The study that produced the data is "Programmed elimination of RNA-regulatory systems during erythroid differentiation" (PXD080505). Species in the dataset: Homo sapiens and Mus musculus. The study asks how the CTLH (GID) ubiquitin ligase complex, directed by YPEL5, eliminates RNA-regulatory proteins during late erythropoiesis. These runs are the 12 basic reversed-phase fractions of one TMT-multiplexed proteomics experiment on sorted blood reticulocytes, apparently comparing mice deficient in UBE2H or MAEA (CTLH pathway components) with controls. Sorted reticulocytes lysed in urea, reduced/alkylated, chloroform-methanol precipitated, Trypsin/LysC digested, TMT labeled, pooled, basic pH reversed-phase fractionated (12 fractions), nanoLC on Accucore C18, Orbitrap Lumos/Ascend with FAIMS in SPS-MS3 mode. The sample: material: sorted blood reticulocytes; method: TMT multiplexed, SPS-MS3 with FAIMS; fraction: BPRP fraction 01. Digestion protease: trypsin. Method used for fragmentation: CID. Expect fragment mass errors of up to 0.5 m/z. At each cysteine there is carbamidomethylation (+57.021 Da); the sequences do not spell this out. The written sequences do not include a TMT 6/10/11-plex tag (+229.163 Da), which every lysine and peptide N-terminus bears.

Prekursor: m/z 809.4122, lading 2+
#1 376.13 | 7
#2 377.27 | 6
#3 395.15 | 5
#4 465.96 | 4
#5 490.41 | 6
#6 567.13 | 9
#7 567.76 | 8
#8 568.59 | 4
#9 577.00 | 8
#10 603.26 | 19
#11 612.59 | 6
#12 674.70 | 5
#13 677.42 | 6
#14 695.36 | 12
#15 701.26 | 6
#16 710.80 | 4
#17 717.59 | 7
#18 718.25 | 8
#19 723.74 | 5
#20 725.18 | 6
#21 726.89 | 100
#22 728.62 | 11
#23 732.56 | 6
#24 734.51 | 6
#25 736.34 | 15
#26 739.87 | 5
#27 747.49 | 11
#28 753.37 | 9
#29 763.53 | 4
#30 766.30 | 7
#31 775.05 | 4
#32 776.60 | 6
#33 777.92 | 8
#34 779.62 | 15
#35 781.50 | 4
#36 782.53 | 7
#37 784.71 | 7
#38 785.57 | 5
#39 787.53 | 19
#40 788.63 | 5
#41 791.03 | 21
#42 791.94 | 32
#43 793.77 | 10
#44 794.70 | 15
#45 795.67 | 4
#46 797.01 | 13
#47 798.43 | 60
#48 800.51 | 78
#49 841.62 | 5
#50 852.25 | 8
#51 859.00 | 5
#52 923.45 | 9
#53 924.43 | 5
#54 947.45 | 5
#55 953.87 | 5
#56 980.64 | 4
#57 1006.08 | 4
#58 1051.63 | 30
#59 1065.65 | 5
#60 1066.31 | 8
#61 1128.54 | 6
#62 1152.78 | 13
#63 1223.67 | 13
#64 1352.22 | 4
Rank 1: FISGSMAGATAQTF - almost certain, 99%
Modifications: only the fixed ones
Chemical formula: C69[13C]4H113N16[15N]O22S
Calculated monoisotopic mass: 1616.8071 Da
Precursor error: +1.7 ppm
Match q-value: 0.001
Neutral mass: 1616.810 Da
Fragment assignments:
* 800.51 = precursor-H2O^2
* 1051.63 = b9
* 1152.78 = b10
* 1223.67 = b11
* 695.36 = y7
* 923.45 = b7
* 567.13 = y5
* 852.25 = b6
* 766.30 = y8
* 490.41 = b2
* 1128.54 = y12
* 677.42 = y7-H2O
* 924.43 = b7 isotope
* 395.15 = y3
* 980.64 = b8